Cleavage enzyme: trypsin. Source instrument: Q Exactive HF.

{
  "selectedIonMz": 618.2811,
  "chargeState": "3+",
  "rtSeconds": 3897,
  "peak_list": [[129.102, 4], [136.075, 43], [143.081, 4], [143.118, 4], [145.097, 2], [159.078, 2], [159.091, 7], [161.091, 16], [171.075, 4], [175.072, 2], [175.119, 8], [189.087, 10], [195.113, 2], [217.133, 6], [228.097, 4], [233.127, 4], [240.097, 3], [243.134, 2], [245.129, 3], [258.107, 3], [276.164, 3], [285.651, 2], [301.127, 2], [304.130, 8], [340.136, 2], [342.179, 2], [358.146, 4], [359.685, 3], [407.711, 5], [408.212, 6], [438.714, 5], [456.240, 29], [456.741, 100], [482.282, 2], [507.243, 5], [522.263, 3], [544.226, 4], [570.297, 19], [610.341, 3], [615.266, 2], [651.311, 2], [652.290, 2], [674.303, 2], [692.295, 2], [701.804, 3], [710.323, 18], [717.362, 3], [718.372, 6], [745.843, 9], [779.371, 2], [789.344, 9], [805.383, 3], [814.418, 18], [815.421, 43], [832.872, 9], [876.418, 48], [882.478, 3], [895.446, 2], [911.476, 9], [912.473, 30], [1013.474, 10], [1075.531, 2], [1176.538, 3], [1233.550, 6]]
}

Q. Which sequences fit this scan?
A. TSSSAWGYHPQEFAER [99%]

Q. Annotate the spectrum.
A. 876.418: y7 | 136.075: Y immonium | 710.323: y11++ | 161.091: a2 | 1013.474: y8 | 189.087: b2 | 832.872: y14++ | 745.843: y12++ | 175.119: y1 | 159.091: W immonium | 1233.550: y10 | 507.243: y8++ | 438.714: y7++ | 171.075: b2-H2O | 544.226: int WGYH | 522.263: y4 | 701.804: y11-NH3++ | 1176.538: y9 | 258.107: b3-H2O | 779.371: y6 | 651.311: y5
Likely also present: GTYPPFPNSPR, charge 2, m/z 616.81; its peaks: 159.078: b2 | 570.297: y5 | 717.362: y6 | 814.418: y7 | 911.476: y8